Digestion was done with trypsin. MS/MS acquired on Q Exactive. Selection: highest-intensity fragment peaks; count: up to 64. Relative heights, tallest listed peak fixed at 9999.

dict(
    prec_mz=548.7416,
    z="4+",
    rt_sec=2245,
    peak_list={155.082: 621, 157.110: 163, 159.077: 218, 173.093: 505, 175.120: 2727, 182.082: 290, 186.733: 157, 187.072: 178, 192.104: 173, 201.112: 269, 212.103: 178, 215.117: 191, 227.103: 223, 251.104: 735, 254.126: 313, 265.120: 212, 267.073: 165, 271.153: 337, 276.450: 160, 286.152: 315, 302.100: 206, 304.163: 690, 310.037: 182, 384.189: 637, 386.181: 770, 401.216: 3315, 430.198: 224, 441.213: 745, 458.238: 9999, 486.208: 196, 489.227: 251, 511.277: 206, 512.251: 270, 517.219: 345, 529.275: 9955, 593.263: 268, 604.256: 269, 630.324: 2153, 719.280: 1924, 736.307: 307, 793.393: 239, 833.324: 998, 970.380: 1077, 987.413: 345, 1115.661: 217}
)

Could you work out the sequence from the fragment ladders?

The precursor sits at m/z 548.7416 with charge 4+, so the neutral mass is 2190.937 Da.

y series, reading in from the C-terminus, initial value water plus a proton (19.018):
y1 175.120: +156.102 = R
y2 304.163: +129.043 = E
y3 401.216: +97.053 = P
y4 458.238: +57.022 = G
y5 529.275: +71.037 = A
y6 630.324: +101.049 = T
y7 793.393: +163.069 = Y
MH+ minus the last y ion: 1398.55 = a gap that this step does not resolve

The b-ion series, read from the N-terminus, with a start of 1.007 (one proton):
b2 271.153: +270.146 = a gap (could be N + R, in either order)
b3 386.181: +115.028 = D
b4 517.219: +131.038 = M
b5 604.256: +87.037 = S
b6 719.280: +115.024 = D
b7 833.324: +114.044 = N
b8 970.380: +137.056 = H

From b 970.380, y 793.393 and the neutral mass: 429.18 = a gap that this step does not resolve

Sequence with mass gaps: <gap 270.146>DMSDNH<gap 429.18>YTAGPER.

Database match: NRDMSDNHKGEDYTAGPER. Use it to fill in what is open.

270.146: NR, 270.144 by calculation
429.18: KGED, 429.186 by calculation
Total: 2190.935 Da calculated, 2190.937 Da from the precursor.

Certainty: almost certain
Assigned peaks: 175.120 = y1 | 304.163 = y2 | 401.216 = y3 | 201.112 = y3²⁺ | 458.238 = y4 | 529.275 = y5 | 630.324 = y6 | 793.393 = y7 | 271.153 = b2 | 386.181 = b3 | 517.219 = b4 | 604.256 = b5 | 719.280 = b6 | 833.324 = b7 | 970.380 = b8 | 157.110 = y1-H2O | 286.152 = y2-H2O | 384.189 = y3-NH3 | 192.104 = y3-H2O²⁺ | 441.213 = y4-NH3 | 512.251 = y5-NH3 | 254.126 = b2-NH3 | 489.227 = a4 | 155.082 = GP internal | 159.077 = GE-CO internal | 173.093 = TA internal | 187.072 = GE internal | 227.103 = PE internal | 265.120 = YT internal | 302.100 = GED internal | 430.198 = KGED internal